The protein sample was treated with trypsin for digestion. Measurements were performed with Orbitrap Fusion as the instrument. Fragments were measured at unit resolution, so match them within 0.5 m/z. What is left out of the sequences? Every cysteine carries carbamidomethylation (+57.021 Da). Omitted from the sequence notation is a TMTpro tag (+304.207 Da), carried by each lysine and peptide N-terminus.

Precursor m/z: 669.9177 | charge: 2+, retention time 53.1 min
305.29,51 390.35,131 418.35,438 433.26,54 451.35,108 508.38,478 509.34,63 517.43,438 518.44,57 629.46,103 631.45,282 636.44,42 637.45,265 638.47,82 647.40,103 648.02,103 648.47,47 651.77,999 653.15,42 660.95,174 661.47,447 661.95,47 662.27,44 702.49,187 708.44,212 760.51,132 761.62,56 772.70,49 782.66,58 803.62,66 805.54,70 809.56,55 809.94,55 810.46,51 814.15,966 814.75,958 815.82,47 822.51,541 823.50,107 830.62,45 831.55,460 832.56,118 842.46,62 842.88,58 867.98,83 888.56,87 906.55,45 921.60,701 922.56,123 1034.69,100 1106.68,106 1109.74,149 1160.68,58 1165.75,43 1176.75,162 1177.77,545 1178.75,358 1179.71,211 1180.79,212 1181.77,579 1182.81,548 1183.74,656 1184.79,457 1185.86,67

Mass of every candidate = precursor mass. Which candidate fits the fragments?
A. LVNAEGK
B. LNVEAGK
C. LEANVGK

LVNAEGK, listed as A. Compare the matched b and y ions: 12 for A, 9 for B and 6 for C.

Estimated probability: 99%
Annotated peaks:
* 390.35 = a1
* 418.35 = b1
* 433.26 = y1-H2O
* 451.35 = y1
* 508.38 = y2
* 509.34 = y2 isotope
* 517.43 = b2
* 518.44 = b2 isotope
* 631.45 = b3
* 637.45 = y3
* 638.47 = y3 isotope
* 660.95 = p-H2O²⁺
* 702.49 = b4
* 708.44 = y4
* 803.62 = a5
* 805.54 = y5-NH3
* 822.51 = y5
* 823.50 = y5 isotope
* 831.55 = b5
* 832.56 = b5 isotope
* 888.56 = b6
* 921.60 = y6
* 922.56 = y6 isotope